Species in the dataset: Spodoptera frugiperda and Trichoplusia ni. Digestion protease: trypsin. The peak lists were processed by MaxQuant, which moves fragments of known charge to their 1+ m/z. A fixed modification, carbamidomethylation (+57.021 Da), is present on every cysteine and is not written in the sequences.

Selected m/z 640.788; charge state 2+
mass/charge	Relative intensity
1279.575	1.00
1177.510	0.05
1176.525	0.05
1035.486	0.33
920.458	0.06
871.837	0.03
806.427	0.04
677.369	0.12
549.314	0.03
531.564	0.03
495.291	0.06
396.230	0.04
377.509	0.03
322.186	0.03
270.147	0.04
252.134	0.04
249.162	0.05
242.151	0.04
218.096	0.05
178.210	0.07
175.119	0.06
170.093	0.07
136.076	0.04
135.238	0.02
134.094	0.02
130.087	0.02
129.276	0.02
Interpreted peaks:
y8+	1035.486
y5+	677.369
y7+	920.458
y1+	175.119
a2+	218.096
y2+	322.186
y4+	549.314
Sequence: NMDNEQNIFR (confidence 0.99)
Modifications: none
Formula: C52H81N17O19S
Monoisotopic mass: 1279.5615 Da
Matched intensity: 28%
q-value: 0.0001
Precursor neutral mass: 1279.561 Da
Residues the ladder does not order: N1-M2, N4-E5, N7-I8